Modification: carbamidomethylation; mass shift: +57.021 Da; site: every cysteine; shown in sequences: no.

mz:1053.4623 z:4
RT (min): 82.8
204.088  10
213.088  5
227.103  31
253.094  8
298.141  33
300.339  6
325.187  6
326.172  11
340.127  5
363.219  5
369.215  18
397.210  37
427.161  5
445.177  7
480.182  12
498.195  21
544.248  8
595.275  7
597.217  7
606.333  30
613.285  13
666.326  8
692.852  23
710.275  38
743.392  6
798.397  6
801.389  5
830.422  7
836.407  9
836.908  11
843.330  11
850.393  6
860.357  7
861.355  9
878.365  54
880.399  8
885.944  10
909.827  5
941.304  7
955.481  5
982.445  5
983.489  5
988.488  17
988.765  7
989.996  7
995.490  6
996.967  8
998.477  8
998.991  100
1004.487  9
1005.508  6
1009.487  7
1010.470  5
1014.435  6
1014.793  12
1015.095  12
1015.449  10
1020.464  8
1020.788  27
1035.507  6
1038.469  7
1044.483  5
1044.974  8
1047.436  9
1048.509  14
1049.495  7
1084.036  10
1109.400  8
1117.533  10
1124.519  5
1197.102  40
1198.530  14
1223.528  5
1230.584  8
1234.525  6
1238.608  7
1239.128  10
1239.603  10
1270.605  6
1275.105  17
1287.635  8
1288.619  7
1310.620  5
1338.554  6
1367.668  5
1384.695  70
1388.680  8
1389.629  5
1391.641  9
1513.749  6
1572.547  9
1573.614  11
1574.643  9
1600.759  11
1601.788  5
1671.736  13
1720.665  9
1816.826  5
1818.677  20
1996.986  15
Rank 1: HDSSAPDPAPDS[+79.9663]ADEVM[+15.9949]PEAVPEVASEPGLESASHPNVDR[+6.0201]
Certainty: firm
PTMs: phosphorylation on S12, oxidation on M17 and a heavy SILAC label on R40
Molecular formula: C165[13C]6H263N48O72PS
Monoisotopic mass: 4209.8054 Da
Mass error: +3.5 ppm
Bonds covered: 23 of 39
Organism: Homo sapiens
Observed mass: 4209.820 Da
Order taken from the database: H1-D2, P6-D7, P8-A9, P10-E15, P18-E19, P22-E23, G29-L30, S32-A33, P36-R40
Peaks accounted for:
| m/z | ion |
|---|---|
| 606.333 | y5 |
| 743.392 | y6 |
| 830.422 | y7 |
| 988.488 | y9 |
| 1117.533 | y10 |
| 1287.635 | y12 |
| 1384.695 | y13 |
| 692.852 | y13^2 |
| 1513.749 | y14 |
| 1600.759 | y15 |
| 836.407 | y16^2 |
| 885.944 | y17^2 |
| 1996.986 | y19 |
| 998.991 | y19^2 |
| 666.326 | y19^3 |
| 1048.509 | y20^2 |
| 1084.036 | y21^2 |
| 1197.102 | y23^2 |
| 798.397 | y23^3 |
| 1270.605 | y24^2 |
| 253.094 | b2 |
| 340.127 | b3 |
| 427.161 | b4 |
| 498.195 | b5 |
| 710.275 | b7 |
| 878.365 | b9 |
| 1572.547 | b15 |
| 1818.677 | b17 |
| 909.827 | b17^2 |
| 1367.668 | y13-17 |
| 989.996 | y19-18^2 |
| 1238.608 | y24-64^2 |
| 480.182 | b5-18 |
| 860.357 | b9-18 |
| 1573.614 | b16-98 |
| 1720.665 | b17-98 |
| 213.088 | internal PD |
| 227.103 | internal PE |
| 298.141 | internal PEA |
| 326.172 | internal VPE |
| 397.210 | internal PEAV |
| 445.177 | internal M[+15.9949]PEA |
| 613.285 | internal PEVASE |
| 836.908 | y16^2+i |

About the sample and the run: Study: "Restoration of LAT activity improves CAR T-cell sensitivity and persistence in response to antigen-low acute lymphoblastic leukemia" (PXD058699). Origin (species): Homo sapiens. Sample details: strain: Jurkat (CD22BBz CAR clone) co-incubated with NALM6; material: cells; time: 15 min co-incubation; extract: phosphopeptides (TiO2 and Fe-NTA enrichment); fraction: high pH fraction 11. The proteins had been digested by trypsin. Instrument used: Q Exactive HF-X. Fragmentation used: HCD.